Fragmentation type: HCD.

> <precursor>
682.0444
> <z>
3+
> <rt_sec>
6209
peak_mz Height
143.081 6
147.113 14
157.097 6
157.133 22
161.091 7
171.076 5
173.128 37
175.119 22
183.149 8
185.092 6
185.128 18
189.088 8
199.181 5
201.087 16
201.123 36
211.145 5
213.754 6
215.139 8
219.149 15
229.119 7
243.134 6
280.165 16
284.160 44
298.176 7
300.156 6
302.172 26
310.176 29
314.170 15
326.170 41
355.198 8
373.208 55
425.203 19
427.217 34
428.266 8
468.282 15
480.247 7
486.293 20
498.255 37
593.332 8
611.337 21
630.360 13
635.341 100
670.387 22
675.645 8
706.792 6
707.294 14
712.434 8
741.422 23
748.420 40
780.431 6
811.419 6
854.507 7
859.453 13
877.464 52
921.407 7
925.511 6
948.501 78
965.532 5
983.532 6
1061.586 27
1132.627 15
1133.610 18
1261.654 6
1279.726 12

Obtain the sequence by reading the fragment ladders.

The precursor at m/z 682.0444 with charge 3+ has a neutral mass of 2043.111 Da.

Take water plus a proton (19.018) as the start and read the y series from the C-terminus:
y1 147.113: +128.095 = K
y2 310.176: +163.063 = Y
y3 425.203: +115.027 = D
y5 635.341: +210.138 = tentatively L/I + P, order unknown
y6 748.420: +113.079 = L/I
y7 877.464: +129.044 = E
y8 948.501: +71.037 = A
y9 1061.586: +113.085 = L/I
y10 1132.627: +71.041 = A
y11 1261.654: +129.027 = E
Spacing between the final y ion and MH+: 782.46 = an unread stretch

Take a proton (1.007) as the start and read the b series from the N-terminus:
b2 189.088: +188.081 = tentatively G + M, or S + T, order unknown
b3 302.172: +113.084 = L/I
b4 373.208: +71.036 = A
b5 486.293: +113.085 = L/I
b7 670.387: +184.094 = tentatively P + S, order unknown
b(n) 983.532: +313.145 = an unread stretch

b 670.387 plus y 1261.654 differs from the neutral mass plus two protons by 113.08 = L/I

So far the sequence reads [gap 188.081]LAL[gap 184.094]LEALAEL[gap 210.138]DYK, with masses in place of the unread parts. L stands for leucine or isoleucine, which have the same mass.

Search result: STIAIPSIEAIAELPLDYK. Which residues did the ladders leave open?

The gap of 188.081 is ST, calculated 188.080.
The gap of 184.094 is PS, calculated 184.085.
The gap of 210.138 is PL, calculated 210.137.
Peptide mass: 2043.114 Da (calculated).

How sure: 0.99
Peak annotations: y1 = 147.113, y2 = 310.176, y3 = 425.203, y5 = 635.341, y6 = 748.420, y7 = 877.464, y8 = 948.501, y9 = 1061.586, y10 = 1132.627, y11 = 1261.654, b2 = 189.088, b3 = 302.172, b4 = 373.208, b5 = 486.293, b7 = 670.387, b10 = 983.532, y7-H2O = 859.453, b2-H2O = 171.076, b3-H2O = 284.160, b4-H2O = 355.198, b5-H2O = 468.282, b10-H2O = 965.532, a2 = 161.091, int. PS-CO = 157.097, int. IA-CO = 157.133, int. SI-CO = 173.128, int. IP-CO = 183.149, int. PS = 185.092, int. IA = 185.128, int. EA = 201.087, int. SI = 201.123, int. IP = 211.145, int. TI = 215.139, int. LD = 229.119, int. IE = 243.134, int. IPS-H2O = 280.165, int. IPS = 298.176, int. IEA = 314.170, int. PLD = 326.170, int. PSIE = 427.217, int. PSIEA = 498.255, int. PSIEAI = 611.337